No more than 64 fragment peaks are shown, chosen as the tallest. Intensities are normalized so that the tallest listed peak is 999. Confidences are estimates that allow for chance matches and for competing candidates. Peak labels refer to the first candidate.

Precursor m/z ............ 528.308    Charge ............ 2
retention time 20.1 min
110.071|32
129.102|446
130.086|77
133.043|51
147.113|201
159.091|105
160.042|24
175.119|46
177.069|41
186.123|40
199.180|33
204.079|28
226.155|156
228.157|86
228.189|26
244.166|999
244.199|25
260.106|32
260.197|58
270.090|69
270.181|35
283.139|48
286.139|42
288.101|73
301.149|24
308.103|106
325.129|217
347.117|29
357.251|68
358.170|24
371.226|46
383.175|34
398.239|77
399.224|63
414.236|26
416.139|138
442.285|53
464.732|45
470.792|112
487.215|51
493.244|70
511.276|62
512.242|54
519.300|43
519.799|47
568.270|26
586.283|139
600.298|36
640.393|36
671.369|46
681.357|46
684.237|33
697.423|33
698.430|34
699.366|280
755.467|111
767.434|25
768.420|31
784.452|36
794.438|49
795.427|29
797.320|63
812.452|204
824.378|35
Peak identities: 129.102 (y_1-18), 130.086 (y_1-17), 147.113 (y_1), 186.123 (internal-GK), 226.155 (y_2-18), 244.166 (y_2), 283.139 (b_3-18), 286.139 (internal-GEV), 301.149 (b_3), 357.251 (y_3), 358.170 (b_4), 399.224 (internal-GEVI), 414.236 (internal-KGEV), 442.285 (y_8^2), 470.792 (y_9^2), 487.215 (b_5), 519.300 (parent-18^2), 519.799 (parent-17^2), 568.270 (b_6-18), 586.283 (b_6), 671.369 (a_7), 681.357 (b_7-18), 699.366 (b_7), 755.467 (y_7), 784.452 (a_8), 794.438 (b_8-18), 795.427 (b_8-17), 812.452 (b_8)
Candidates: {"N[Deamidated]GKGEVIIPK": "confident, 99%"}
Modifications: deamidation on N1 | Matched intensity: 64% | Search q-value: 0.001 | Observed mass: 1054.601 Da | Order taken from the database: none

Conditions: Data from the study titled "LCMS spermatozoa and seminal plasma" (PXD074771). The sample comes from Equus caballus. Recorded for this sample: material: seminal plasma. The protease used was trypsin. Instrument: Q Exactive HF; fragmentation: HCD.